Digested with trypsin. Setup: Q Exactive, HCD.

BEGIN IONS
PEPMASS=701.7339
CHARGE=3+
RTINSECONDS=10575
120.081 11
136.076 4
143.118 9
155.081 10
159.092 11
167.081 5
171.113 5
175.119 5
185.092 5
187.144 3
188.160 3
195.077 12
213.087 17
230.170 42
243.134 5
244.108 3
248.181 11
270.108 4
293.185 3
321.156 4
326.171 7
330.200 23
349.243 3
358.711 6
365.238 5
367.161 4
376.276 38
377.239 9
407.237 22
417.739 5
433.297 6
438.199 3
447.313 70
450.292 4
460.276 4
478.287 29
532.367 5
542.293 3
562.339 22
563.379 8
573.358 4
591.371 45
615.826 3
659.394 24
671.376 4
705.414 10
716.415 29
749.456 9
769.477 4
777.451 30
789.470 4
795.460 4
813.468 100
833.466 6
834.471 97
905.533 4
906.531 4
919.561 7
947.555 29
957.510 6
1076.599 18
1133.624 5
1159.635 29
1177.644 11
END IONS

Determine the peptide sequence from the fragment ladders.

The precursor appears at m/z 701.7339 with charge 3+; its neutral mass is 2102.180 Da.

y series, read from the C-terminus, beginning at water plus a proton (19.018):
y1 376.276: +357.258 = K(+229.16)
y2 447.313: +71.037 = A
y3 562.339: +115.026 = D
y4 659.394: +97.055 = P
y5 716.415: +57.021 = G
y6 813.468: +97.053 = P
Taking the last y ion from MH+ leaves 1289.72 = an unread stretch

b ladder from the N-terminus, baseline proton = 1.007:
b1 377.239: +376.232 = F with the terminal +229.16
b2 478.287: +101.048 = T
b3 591.371: +113.084 = L/I
b4 777.451: +186.080 = W
b5 834.471: +57.020 = G
b6 947.555: +113.084 = L/I
b7 1076.599: +129.044 = E
b8 1177.644: +101.045 = T

Joining the ladders at b 1177.644 and y 813.468: 113.08 = L/I

The matched peptide reads [TMT6plex]-FTLWGLETIPGPDAK[TMT6plex] and has a calculated mass of 2102.182 Da. Note that the steps do not separate L from I.

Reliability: 0.99
Peak annotations:
  376.276 y1
  447.313 y2
  562.339 y3
  659.394 y4
  330.200 y4²⁺
  716.415 y5
  358.711 y5²⁺
  813.468 y6
  407.237 y6²⁺
  377.239 b1
  478.287 b2
  591.371 b3
  777.451 b4
  834.471 b5
  947.555 b6
  1076.599 b7
  1177.644 b8
  795.460 y6-H2O
  460.276 b2-H2O
  573.358 b3-H2O
  1159.635 b8-H2O
  349.243 a1
  450.292 a2
  563.379 a3
  749.456 a4
  919.561 a6
  143.118 GL-CO internal
  155.081 PG internal
  171.113 GL internal
  185.092 PD-CO internal
  213.087 PD internal
  243.134 LE internal
  244.108 WG internal
  270.108 GPD internal
  367.161 PGPD internal
  438.199 PGPDA internal
  120.081 Imm-F
  159.092 Imm-W
  230.170 cleaved tag